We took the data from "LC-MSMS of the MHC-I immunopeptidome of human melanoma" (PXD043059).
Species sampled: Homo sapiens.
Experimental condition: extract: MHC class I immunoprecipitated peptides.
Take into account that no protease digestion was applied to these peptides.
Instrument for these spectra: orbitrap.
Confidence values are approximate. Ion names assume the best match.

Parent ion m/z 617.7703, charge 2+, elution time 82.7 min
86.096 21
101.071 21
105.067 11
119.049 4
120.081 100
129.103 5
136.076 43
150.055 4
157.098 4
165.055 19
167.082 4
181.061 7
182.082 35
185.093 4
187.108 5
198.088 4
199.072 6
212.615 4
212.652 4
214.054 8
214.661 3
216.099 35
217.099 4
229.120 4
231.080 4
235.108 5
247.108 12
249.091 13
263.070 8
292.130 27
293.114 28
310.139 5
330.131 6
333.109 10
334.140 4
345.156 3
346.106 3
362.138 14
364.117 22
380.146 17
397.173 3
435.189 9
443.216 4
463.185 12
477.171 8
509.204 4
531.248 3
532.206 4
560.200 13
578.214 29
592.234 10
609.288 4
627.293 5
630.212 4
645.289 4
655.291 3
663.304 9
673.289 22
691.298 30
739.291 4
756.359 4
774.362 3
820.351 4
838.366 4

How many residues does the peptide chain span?
It has 10 residues.

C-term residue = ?
Tyrosine [Y].

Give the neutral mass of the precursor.
The calculation (m/z − 1.00728) × 2 returns 1233.526 Da.

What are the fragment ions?
y1 = 182.082, y2 = 310.139, y3 = 397.173, b2 = 249.091, b3 = 364.117, b4 = 463.185, b5 = 578.214, b6 = 691.298, b7 = 838.366, y2-H2O = 292.130, y2-NH3 = 293.114, y3-NH3 = 380.146, b2-CH4SO = 185.093, b2-H2O = 231.080, b3-H2O = 346.106, b5-H2O = 560.200, b6-H2O = 673.289, b7-H2O = 820.351, a4 = 435.189, a6 = 663.304, int. SQ-H2O = 198.088, int. SQ = 216.099, int. FS-H2O = 217.099, int. DL = 229.120, int. FS = 235.108, int. M(+15.99)D = 263.070, int. DVD = 330.131, int. M(+15.99)DV = 362.138, int. DVDL = 443.216, imm. L/I = 86.096, imm. Q = 101.071, imm. F = 120.081, imm. Y = 136.076

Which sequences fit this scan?
TM(+15.99)DVDLFSQY
Assignment confidence: 99%